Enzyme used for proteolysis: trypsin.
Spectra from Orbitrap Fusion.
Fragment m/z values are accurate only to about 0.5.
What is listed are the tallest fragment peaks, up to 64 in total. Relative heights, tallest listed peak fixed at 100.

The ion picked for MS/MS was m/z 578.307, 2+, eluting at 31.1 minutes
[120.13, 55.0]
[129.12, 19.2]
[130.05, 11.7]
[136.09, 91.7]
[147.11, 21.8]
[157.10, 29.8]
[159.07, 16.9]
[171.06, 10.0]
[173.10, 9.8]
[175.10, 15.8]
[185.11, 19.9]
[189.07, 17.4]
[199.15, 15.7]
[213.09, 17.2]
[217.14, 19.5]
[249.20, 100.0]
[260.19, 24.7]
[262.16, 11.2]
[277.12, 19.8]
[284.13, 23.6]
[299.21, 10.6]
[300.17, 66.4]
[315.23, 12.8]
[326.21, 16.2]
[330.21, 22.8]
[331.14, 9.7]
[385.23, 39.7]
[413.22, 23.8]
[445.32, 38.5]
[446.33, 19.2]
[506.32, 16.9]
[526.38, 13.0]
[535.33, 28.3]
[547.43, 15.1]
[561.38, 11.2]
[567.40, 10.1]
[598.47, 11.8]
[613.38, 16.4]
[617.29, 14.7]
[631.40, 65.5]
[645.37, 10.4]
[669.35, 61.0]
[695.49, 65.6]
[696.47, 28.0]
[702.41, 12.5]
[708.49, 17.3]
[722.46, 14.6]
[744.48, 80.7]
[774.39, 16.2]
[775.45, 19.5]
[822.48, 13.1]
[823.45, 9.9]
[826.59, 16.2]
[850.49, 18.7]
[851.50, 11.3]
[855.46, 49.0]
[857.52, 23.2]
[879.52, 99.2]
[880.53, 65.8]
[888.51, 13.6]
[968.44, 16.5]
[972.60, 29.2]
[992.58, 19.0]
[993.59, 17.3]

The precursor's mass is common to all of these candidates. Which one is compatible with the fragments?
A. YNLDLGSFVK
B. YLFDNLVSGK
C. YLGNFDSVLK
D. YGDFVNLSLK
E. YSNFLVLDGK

It's C: YLGNFDSVLK.

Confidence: secure
What each peak is:
Imm-F 120.13
y1-H2O 129.12
y1 147.11
a2 249.20
y2 260.19
b2 277.12
y5 561.38
y6 708.49
y7 822.48
y8 879.52
y8 13C 880.53
y9 992.58